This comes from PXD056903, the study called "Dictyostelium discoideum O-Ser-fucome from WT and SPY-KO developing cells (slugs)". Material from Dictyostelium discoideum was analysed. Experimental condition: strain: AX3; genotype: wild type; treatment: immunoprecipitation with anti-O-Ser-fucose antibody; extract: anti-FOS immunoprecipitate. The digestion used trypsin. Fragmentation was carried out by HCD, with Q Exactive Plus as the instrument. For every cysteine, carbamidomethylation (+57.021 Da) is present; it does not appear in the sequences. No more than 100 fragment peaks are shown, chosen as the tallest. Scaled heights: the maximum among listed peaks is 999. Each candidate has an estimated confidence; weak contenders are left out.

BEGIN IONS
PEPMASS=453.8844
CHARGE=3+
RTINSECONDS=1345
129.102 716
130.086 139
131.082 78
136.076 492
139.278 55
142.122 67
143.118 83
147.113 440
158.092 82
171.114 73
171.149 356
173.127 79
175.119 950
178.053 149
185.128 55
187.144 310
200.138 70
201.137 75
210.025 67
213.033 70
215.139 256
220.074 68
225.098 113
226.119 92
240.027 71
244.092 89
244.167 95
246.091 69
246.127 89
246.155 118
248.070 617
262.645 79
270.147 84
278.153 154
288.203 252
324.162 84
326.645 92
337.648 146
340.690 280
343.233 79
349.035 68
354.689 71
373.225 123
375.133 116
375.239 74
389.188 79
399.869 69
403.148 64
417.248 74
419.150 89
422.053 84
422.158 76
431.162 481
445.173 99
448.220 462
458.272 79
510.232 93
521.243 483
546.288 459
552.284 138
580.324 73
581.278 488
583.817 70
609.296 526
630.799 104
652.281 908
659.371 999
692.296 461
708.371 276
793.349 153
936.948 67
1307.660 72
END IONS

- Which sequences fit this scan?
  1) VSHEVGVMNEMK	firm, 99%

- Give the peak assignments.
  y1-H2O at 129.102, y1-NH3 at 130.086, y1 at 147.113, y2 at 278.153, b3 at 324.162, y5^2 at 326.645, b7^2 at 354.689, MNE internal at 375.133, y3-H2O at 389.188, y9-NH3^2 at 510.232, y4 at 521.243, b5 at 552.284, b6 at 609.296, y11^2 at 630.799, y5 at 652.281, b7 at 708.371